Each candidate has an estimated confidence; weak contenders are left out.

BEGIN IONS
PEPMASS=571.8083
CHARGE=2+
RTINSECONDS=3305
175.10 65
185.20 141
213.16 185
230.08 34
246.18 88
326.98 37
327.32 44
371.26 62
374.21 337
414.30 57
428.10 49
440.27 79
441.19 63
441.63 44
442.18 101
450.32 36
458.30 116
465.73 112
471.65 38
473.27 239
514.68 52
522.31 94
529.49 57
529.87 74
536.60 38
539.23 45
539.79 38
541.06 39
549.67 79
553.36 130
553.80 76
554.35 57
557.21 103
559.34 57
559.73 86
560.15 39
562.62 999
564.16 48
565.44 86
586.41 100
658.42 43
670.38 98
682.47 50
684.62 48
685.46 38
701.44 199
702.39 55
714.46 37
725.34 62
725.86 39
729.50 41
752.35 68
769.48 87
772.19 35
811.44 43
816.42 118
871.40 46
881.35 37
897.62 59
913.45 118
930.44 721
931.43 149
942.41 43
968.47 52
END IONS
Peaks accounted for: {"562.62": "prec-H2O^2+", "930.44": "y8", "374.21": "y3", "473.27": "y4", "701.44": "y6", "213.16": "b2", "931.43": "y8 isotope", "185.20": "a2", "816.42": "y7", "913.45": "y8-NH3", "465.73": "y8^2+", "557.21": "b5", "442.18": "b4", "586.41": "y5", "670.38": "b6", "522.31": "y9^2+", "246.18": "y2", "769.48": "b7", "752.35": "b7-NH3", "175.10": "y1", "414.30": "a4", "702.39": "y6 isotope", "968.47": "b9", "539.23": "b5-H2O", "327.32": "b3"}
Top hit: VLNDDLVQAR - 99%
Molecular formula: C48H83N15O17; Bond coverage: 9 of 9; Protein's organism: Prymnesium parvum; Precursor neutral mass: 1141.602 Da; Stretches of unproven order: none

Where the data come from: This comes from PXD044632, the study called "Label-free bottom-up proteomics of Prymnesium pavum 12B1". Organism(s): Prymnesium parvum. Recorded for this sample: strain: 12B1; material: lyophilized cell pellet; extract: tryptic peptides (urea/SDS lysate). The digesting enzyme was trypsin. For these measurements the instrument was Orbitrap Fusion and fragmentation was done by CID. The fragment scans are low resolution (about ±0.5 m/z).